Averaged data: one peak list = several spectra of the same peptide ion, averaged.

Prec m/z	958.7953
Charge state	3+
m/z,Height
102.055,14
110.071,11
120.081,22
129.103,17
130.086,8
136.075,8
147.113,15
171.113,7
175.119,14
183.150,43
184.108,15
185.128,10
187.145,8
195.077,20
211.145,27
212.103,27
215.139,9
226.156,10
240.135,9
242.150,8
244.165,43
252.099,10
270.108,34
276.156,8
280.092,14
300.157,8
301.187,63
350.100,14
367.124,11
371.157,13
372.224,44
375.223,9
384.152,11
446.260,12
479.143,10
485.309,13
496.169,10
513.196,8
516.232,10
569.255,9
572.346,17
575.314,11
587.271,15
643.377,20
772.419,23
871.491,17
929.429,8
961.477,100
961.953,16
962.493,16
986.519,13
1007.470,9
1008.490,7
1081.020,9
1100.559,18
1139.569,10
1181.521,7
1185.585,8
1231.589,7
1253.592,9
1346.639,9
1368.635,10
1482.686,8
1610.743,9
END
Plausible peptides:
* NPGDEPIFTSVLELDM[+15.9949]NDVEASLAGPK	65%
* NPGDEP[+15.9949]IFTSVLELDMNDVEASLAGPK	30%
Annotated peaks under the best match:
102.055,E immonium
120.081,F immonium
129.103,y_1-H2O
130.086,y_1-NH3
147.113,y_1
183.150,internal-PI-CO
184.108,a_2
185.128,internal-LA
195.077,b_2-NH3
211.145,internal-PI
212.103,b_2
226.156,y_2-H2O
242.150,internal-LAG
244.165,y_2
252.099,b_3-NH3
270.108,internal-PGD
300.157,internal-VEA
301.187,y_3
367.124,b_4-NH3
372.224,y_4
384.152,b_4
485.309,y_5
496.169,b_5-NH3
513.196,b_5
572.346,y_6
643.377,y_7
772.419,y_8
871.491,y_9
986.519,y_10
1100.559,y_11

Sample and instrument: The sample originates from Escherichia coli. Precursors were fragmented using HCD.